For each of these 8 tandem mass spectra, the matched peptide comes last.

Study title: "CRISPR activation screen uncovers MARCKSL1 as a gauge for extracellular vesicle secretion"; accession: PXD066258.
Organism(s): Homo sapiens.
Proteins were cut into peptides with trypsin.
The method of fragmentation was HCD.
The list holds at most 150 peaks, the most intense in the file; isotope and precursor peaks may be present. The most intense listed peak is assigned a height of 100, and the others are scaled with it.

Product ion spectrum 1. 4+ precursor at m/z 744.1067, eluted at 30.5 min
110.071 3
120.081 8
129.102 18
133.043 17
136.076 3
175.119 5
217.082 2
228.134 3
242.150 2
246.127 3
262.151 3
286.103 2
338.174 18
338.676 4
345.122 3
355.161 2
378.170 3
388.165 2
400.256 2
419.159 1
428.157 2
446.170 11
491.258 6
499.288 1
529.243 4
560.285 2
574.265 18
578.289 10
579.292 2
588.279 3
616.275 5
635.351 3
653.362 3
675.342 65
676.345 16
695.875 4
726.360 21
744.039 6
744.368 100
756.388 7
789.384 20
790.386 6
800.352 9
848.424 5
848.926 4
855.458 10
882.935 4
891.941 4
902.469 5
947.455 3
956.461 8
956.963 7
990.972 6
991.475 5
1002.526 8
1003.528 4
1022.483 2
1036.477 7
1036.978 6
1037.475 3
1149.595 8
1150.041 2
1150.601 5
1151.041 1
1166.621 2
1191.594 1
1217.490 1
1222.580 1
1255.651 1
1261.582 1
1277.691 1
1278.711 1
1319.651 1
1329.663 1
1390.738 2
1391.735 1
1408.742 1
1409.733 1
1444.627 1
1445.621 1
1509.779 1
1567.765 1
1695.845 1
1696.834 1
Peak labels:
- 175.119: y1 +R
- 262.151: y2 +S
- 491.258: y4 +TQ
- 578.289: y5 +S
- 675.342: y6 +P
- 338.174: y6^2
- 789.384: y7 +N
- 902.469: y8 +L
- 499.288: b4
- 756.388: b6 +QE
- 855.458: b7 +V
- 1002.526: b8 +F
- 1149.595: b9 +F
- 1277.691: b10 +K
- 1509.779: b12 +MT
- 1695.845: b14 +GE
- 848.424: b14^2
- 891.941: b15^2 +S
- 956.461: b16^2 +E
- 1036.477: b17^2 +C(+57.02)
- 1150.041: b19^2 +LN
- 882.935: b15-18^2
- 947.455: b16-18^2
- 217.082: int ES
- 228.134: int LN
- 242.150: int LQ
- 388.165: int C(+57.02)LN
- 419.159: int MTGE
- 120.081: Imm-F
- 133.043: Imm-C(cam)
- 338.676: y6^2+i
- 579.292: y5+i
- 676.345: y6+i
- 790.386: y7+i
- 848.926: b14^2+i
- 956.963: b16^2+i
- 1003.528: b8+i
- 1036.978: b17^2+i
- 1037.475: b17^2+2i
- 1150.601: b9+i
- 1696.834: b14+i
Match: KLQEQEVFFKMTGESEC(+57.02)LNPSTQSR 0.99
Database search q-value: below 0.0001 | From protein: STE20-like serine/threonine-protein kinase (SLK, Q9H2G2) | Residues: 1196-1220

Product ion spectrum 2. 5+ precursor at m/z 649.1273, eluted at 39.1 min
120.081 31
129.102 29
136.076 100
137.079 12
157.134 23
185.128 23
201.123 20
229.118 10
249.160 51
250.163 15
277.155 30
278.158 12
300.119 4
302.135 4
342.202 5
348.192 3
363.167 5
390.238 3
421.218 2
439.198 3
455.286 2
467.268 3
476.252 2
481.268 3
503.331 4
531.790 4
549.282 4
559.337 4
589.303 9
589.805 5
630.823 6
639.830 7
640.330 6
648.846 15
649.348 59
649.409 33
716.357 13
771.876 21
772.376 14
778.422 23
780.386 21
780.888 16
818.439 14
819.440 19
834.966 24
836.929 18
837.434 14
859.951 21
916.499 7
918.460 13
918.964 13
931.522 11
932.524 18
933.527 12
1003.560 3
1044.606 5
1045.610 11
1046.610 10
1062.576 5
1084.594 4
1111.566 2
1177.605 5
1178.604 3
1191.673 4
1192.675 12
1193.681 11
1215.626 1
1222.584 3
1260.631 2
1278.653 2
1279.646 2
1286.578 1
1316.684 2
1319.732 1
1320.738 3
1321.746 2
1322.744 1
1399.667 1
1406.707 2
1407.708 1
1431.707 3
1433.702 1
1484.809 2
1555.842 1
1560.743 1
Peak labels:
- 1084.594: y9
- 1215.626: y10 +M
- 1316.684: y11 +T
- 1431.707: y12 +D
- 716.357: y12^2
- 780.386: y13^2 +Q
- 836.929: y14^2 +L
- 918.460: y15^2 +Y
- 185.128: b2 +LA
- 559.337: b5 +AFR
- 481.268: b9^2
- 1062.576: b10 +T
- 531.790: b10^2
- 1177.605: b11 +D
- 589.303: b11^2
- 1278.653: b12 +T
- 639.830: b12^2
- 1406.707: b13 +Q
- 129.102: y1-18
- 771.876: y13-17^2
- 1260.631: b12-18
- 630.823: b12-18^2
- 157.134: a2
- 201.123: int LS
- 249.160: int YL-28
- 277.155: int YL
- 120.081: Imm-F
- 136.076: Imm-Y
- 137.079: Imm-Y+i
- 250.163: int YL-28+i
- 278.158: int YL+i
- 589.805: b11^2+i
- 640.330: b12^2+i
- 772.376: y13-17^2+i
- 780.888: y13^2+i
- 837.434: y14^2+i
- 918.964: y15^2+i
- 1178.604: b11+i
- 1279.646: b12+i
- 1407.708: b13+i
Match: LAAFRPSAFTDTQYLQDTMNHVLSC(+57.02)VKK 0.90
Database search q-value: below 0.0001 | From protein: Serine/threonine-protein kinase mTOR (MTOR, P42345) | Residues: 399-426

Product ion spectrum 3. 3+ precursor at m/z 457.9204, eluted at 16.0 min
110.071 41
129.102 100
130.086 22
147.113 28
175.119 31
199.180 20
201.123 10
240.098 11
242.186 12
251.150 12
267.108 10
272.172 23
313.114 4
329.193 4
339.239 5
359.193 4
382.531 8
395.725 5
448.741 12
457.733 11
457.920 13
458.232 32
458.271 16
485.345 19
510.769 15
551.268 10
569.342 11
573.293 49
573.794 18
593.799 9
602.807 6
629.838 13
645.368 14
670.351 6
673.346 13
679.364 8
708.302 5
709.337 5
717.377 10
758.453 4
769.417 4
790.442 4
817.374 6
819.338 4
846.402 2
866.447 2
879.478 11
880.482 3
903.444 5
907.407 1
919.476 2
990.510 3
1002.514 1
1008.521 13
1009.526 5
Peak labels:
- 147.113: y1 +K
- 551.268: y5
- 679.364: y6 +K
- 879.478: y8 +SI
- 1008.521: y9 +E
- 573.293: y10^2 +H
- 382.531: y10^3
- 629.838: y11^2 +L
- 129.102: y1-18
- 130.086: y1-17
- 990.510: y9-18
- 199.180: a2
- 457.920: prec^3
- 359.193: int KET
- 110.071: Imm-H
- 573.794: y10^2+i
- 880.482: y8+i
- 1009.526: y9+i
Match: ILHESIKETSSK 0.99
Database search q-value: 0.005 | From protein: Girdin (CCDC88A, Q3V6T2) | Residues: 591-602

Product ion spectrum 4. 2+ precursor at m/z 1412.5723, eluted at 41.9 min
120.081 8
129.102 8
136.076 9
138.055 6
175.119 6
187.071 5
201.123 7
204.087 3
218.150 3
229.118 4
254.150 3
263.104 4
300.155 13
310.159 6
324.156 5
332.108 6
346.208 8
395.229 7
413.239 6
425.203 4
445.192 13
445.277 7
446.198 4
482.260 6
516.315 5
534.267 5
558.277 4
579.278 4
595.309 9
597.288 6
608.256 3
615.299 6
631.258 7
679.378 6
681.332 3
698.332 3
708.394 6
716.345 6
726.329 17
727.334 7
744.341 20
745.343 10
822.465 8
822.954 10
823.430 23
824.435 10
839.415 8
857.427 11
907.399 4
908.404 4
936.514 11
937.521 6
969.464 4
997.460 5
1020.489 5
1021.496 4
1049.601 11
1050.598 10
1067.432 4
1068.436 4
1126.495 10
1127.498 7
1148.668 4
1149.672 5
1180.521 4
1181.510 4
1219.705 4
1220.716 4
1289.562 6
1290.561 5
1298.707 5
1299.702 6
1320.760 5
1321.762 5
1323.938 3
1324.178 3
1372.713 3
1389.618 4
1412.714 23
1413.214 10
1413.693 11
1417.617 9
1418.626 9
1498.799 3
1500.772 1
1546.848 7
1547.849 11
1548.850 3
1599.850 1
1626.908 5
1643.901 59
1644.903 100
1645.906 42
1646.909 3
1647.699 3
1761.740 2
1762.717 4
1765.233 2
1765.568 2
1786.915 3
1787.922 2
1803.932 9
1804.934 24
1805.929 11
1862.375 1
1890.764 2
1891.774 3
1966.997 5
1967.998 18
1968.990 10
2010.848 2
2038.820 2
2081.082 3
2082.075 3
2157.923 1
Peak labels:
- 534.267: b4
- 681.332: b5 +F
- 997.460: b8 +QGM
- 1126.495: b9 +E
- 1289.562: b10 +Y
- 1417.617: b11 +Q
- 1761.740: b15
- 1890.764: b16 +E
- 969.464: a8
- 1389.618: a11
- 120.081: Imm-F
- 136.076: Imm-Y
- 1127.498: b9+i
- 1290.561: b10+i
- 1418.626: b11+i
- 1891.774: b16+i
Match: YRVDFQGMEYQGGDDEFFDLDDY 0.90
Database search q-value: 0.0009 | From protein: Eukaryotic peptide chain release factor subunit 1 (ETF1, P62495) | Residues: 415-437

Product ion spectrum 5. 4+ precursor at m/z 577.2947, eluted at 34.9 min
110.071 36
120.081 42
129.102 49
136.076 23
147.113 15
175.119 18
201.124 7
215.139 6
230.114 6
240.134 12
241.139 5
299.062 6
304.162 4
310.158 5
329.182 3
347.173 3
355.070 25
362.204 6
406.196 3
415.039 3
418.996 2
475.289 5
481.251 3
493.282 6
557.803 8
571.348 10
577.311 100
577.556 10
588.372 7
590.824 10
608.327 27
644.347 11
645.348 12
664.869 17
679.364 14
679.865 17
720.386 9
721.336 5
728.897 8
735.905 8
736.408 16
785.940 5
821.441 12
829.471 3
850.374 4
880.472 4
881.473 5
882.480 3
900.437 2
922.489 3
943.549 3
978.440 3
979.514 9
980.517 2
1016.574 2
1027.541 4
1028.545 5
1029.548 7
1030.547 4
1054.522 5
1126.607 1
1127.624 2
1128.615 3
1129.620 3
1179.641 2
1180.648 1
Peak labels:
- 175.119: y1 +R
- 493.282: y8^2
- 557.803: y9^2 +E
- 608.327: y10^2 +T
- 664.869: y11^2 +L
- 728.897: y12^2 +Q
- 721.336: b6
- 850.374: b7 +E
- 978.440: b8 +Q
- 720.386: y12-17^2
- 120.081: Imm-F
Match: C(+57.02)AKVDFEQLTENLGQLERR 0.90
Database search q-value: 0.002 | From protein: FH1/FH2 domain-containing protein 1 (FHOD1, Q9Y613) | Residues: 887-905

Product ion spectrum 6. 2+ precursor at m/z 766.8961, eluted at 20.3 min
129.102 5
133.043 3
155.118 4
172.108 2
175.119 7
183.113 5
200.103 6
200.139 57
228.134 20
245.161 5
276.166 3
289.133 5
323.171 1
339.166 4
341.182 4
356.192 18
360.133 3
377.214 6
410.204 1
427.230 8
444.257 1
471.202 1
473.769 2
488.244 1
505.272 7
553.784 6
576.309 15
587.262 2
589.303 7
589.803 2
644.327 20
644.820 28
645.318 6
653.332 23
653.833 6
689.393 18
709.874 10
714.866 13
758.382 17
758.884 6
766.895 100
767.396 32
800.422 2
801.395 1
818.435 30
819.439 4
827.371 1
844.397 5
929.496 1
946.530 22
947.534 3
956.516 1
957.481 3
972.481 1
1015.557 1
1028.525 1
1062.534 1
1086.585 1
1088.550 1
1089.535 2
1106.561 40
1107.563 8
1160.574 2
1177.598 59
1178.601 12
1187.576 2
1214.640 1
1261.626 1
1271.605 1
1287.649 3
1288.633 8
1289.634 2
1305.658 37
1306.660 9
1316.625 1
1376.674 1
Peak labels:
- 175.119: y1 +R
- 276.166: y2 +T
- 377.214: y3 +T
- 505.272: y4 +Q
- 576.309: y5 +A
- 689.393: y6 +L
- 818.435: y7 +E
- 946.530: y8 +K
- 473.769: y8^2
- 1106.561: y9 +C(+57.02)
- 553.784: y9^2
- 1177.598: y10 +A
- 589.303: y10^2
- 1305.658: y11 +Q
- 653.332: y11^2
- 709.874: y12^2 +I
- 228.134: b2 +NI
- 356.192: b3 +Q
- 427.230: b4 +A
- 587.262: b5 +C(+57.02)
- 844.397: b7 +KE
- 957.481: b8 +L
- 1028.525: b9 +A
- 488.244: y4-17
- 800.422: y7-18
- 929.496: y8-17
- 1088.550: y9-18
- 1089.535: y9-17
- 1160.574: y10-17
- 1287.649: y11-18
- 1288.633: y11-17
- 644.327: y11-18^2
- 644.820: y11-17^2
- 339.166: b3-17
- 410.204: b4-17
- 827.371: b7-17
- 200.139: a2
- 758.382: prec-17^2
- 766.895: prec^2
- 172.108: int QA-28
- 200.103: int QA
- 289.133: int C(+57.02)K
- 360.133: int QAC(+57.02)
- 133.043: Imm-C(cam)
- 589.803: y10^2+i
- 645.318: y11-17^2+i
- 653.833: y11^2+i
- 758.884: prec-17^2+i
- 767.396: prec^2+i
- 819.439: y7+i
- 947.534: y8+i
- 1107.563: y9+i
- 1178.601: y10+i
- 1289.634: y11-17+i
- 1306.660: y11+i
Match: NIQAC(+57.02)KELAQTTR 0.99
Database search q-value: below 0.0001 | From protein: T-complex protein 1 subunit theta (CCT8, P50990) | Residues: 32-44

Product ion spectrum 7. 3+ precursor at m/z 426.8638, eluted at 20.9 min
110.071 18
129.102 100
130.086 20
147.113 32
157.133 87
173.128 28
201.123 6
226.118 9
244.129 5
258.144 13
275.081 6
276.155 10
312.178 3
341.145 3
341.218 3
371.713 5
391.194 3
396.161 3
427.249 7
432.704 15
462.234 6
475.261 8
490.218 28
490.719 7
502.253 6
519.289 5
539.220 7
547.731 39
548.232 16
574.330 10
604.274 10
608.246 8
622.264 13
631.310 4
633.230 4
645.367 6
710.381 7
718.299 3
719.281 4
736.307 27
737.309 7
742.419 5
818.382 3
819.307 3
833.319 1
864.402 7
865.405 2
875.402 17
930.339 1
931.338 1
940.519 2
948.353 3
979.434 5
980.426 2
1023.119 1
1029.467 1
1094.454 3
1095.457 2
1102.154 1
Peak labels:
- 147.113: y1 +K
- 276.155: y2 +E
- 462.234: y3 +W
- 622.264: y4 +C(+57.02)
- 736.307: y5 +N
- 864.402: y6 +K
- 432.704: y6^2
- 979.434: y7 +D
- 490.218: y7^2
- 1094.454: y8 +D
- 547.731: y8^2
- 604.274: y9^2 +L
- 129.102: y1-18
- 130.086: y1-17
- 258.144: y2-18
- 718.299: y5-18
- 719.281: y5-17
- 539.220: y8-17^2
- 157.133: a2
- 244.129: int DK
- 275.081: int NC(+57.02)
- 490.719: y7^2+i
- 548.232: y8^2+i
- 737.309: y5+i
- 865.405: y6+i
- 1095.457: y8+i
Match: ALDDKNC(+57.02)WEK 0.99
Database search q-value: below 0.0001 | From protein: Coatomer subunit alpha (COPA, P53621) | Residues: 667-676

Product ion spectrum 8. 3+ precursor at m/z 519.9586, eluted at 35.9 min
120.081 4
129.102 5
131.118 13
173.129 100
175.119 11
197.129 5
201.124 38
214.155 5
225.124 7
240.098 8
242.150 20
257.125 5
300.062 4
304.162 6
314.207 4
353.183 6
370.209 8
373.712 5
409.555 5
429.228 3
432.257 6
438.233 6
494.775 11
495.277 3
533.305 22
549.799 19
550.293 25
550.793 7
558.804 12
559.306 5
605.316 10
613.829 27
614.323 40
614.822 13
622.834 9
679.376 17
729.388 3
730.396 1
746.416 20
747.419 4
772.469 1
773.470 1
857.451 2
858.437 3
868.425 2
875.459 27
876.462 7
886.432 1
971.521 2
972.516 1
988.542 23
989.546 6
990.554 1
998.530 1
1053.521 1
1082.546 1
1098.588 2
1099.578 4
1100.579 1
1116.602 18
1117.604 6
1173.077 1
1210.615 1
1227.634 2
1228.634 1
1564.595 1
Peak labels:
- 175.119: y1 +R
- 304.162: y2 +E
- 432.257: y3 +K
- 533.305: y4 +T
- 746.416: y6 +NV
- 373.712: y6^2
- 875.459: y7 +E
- 438.233: y7^2
- 988.542: y8 +L
- 494.775: y8^2
- 1116.602: y9 +Q
- 558.804: y9^2
- 622.834: y10^2 +Q
- 679.376: y11^2 +L
- 201.124: b2 +SL
- 314.207: b3 +L
- 729.388: y6-17
- 857.451: y7-18
- 858.437: y7-17
- 429.228: y7-18^2
- 971.521: y8-17
- 1098.588: y9-18
- 1099.578: y9-17
- 549.799: y9-18^2
- 550.293: y9-17^2
- 1227.634: y10-17
- 613.829: y10-18^2
- 614.323: y10-17^2
- 173.129: a2
- 214.155: int LQ-28
- 242.150: int LQ
- 257.125: int QQ
- 370.209: int LQQ
- 495.277: y8^2+i
- 550.793: y9-17^2+i
- 559.306: y9^2+i
- 614.822: y10-17^2+i
- 730.396: y6-17+i
- 747.419: y6+i
- 876.462: y7+i
- 972.516: y8-17+i
- 989.546: y8+i
- 990.554: y8+2i
- 1100.579: y9-17+i
- 1117.604: y9+i
- 1228.634: y10-17+i
Match: SLLQQLENVTKER 0.99
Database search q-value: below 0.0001 | From protein: E3 ubiquitin-protein ligase TRIM33 (TRIM33, Q9UPN9) | Residues: 379-391